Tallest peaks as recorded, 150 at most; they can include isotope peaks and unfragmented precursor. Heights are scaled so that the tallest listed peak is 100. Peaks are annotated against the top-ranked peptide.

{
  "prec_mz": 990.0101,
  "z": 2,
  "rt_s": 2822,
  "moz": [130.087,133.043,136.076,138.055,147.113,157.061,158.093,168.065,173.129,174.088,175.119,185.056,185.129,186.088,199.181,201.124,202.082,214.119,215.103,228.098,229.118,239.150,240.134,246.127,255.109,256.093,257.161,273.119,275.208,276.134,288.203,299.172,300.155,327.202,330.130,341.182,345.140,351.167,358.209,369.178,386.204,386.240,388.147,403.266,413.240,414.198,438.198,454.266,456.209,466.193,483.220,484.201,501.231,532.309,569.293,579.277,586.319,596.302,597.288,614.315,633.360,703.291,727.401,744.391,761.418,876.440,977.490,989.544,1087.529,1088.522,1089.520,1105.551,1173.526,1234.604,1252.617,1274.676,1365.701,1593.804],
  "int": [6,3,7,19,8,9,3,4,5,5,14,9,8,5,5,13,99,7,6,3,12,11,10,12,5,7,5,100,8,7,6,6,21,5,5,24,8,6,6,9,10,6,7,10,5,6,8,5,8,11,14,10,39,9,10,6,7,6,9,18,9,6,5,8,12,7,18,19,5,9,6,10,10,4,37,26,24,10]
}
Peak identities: 147.113 is y1, 275.208 is y2, 403.266 is y3, 532.309 is y4, 633.360 is y5, 761.418 is y6, 876.440 is y7, 977.490 is y8, 1105.551 is y9, 1252.617 is y10, 1365.701 is y11, 1593.804 is y13, 202.082 is b2, 273.119 is b3, 386.204 is b4, 501.231 is b5, 614.315 is b6, 727.401 is b7, 130.087 is y1-NH3, 386.240 is y3-NH3, 744.391 is y6-NH3, 1087.529 is y9-H2O, 1088.522 is y9-NH3, 1234.604 is y10-H2O, 185.056 is b2-NH3, 255.109 is b3-H2O, 256.093 is b3-NH3, 369.178 is b4-NH3, 483.220 is b5-H2O, 484.201 is b5-NH3, 596.302 is b6-H2O, 597.288 is b6-NH3, 174.088 is a2, 358.209 is a4, 586.319 is a6, 158.093 is int NA-CO, 185.129 is int AL, 186.088 is int NA, 201.124 is int LD-CO, 229.118 is int LD, 257.161 is int QK, 276.134 is int FQ, 299.172 is int NAL, 300.155 is int ALD, 345.140 is int QTD, 413.240 is int ALDI, 414.198 is int NALD, 1089.520 is y9-NH3 isotope
First choice: SNALDIIFQTDQTEQKK 0.99
Mass error: +2.5 ppm
Matched intensity: 71%
From protein: Complement C1s subcomponent (C1S, A0A9L0SXE9)
Residues: 286-302

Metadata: Organism: Equus caballus. Sample conditions: material: synovial fluid; health: osteochondrosis; extract: ProteoMiner low-abundance protein enrichment, on-bead tryptic digest. Proteins were subjected to digestion with trypsin. MS/MS acquired on Q Exactive.